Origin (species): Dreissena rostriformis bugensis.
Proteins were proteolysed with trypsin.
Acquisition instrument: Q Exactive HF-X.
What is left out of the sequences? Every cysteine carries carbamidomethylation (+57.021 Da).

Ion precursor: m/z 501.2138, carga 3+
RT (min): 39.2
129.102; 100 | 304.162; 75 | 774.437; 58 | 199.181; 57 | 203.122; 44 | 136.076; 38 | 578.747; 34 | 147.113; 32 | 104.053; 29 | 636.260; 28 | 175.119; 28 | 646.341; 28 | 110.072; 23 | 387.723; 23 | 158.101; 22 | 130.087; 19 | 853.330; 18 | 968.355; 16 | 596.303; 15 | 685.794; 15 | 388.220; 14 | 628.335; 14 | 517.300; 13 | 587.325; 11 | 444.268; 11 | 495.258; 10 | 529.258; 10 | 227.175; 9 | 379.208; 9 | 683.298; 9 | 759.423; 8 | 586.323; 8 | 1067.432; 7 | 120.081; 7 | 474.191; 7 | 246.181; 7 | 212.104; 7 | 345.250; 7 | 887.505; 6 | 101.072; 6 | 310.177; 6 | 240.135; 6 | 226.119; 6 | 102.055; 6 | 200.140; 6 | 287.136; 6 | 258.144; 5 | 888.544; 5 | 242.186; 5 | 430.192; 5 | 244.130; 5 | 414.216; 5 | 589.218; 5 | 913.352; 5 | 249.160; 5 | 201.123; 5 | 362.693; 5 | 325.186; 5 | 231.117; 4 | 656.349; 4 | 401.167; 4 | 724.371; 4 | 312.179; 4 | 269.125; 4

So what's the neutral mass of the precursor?
1500.620 Da, from (m/z − 1.00728) × 3.

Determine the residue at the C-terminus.
That is arginine (R).

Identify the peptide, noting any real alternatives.
MVDSRDDYTDER (99%)

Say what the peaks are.
E immonium: 102.06
M immonium: 104.05
Y immonium: 136.08
y1: 175.12
a2: 203.12
b2: 231.12
y2-17: 287.14
y2: 304.16
b7-18^2: 401.17
internal-DSRD: 474.19
y9^2: 578.75
y10^2: 636.26
y5: 683.30
y11^2: 685.79
y7: 913.35

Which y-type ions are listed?
y1, y2, y5, y7, y9, y10 and y11.

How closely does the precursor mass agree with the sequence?
The calculated m/z comes out at 501.2123, for an error of +3.0 ppm.

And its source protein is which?
Succinate dehydrogenase [ubiquinone] iron-sulfur subunit, mitochondrial (DPMN_124049, A0A9D4JRV0, Dreissena polymorpha), residues 217 to 228.

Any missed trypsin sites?
Missed cleavage count: 1; located after R5.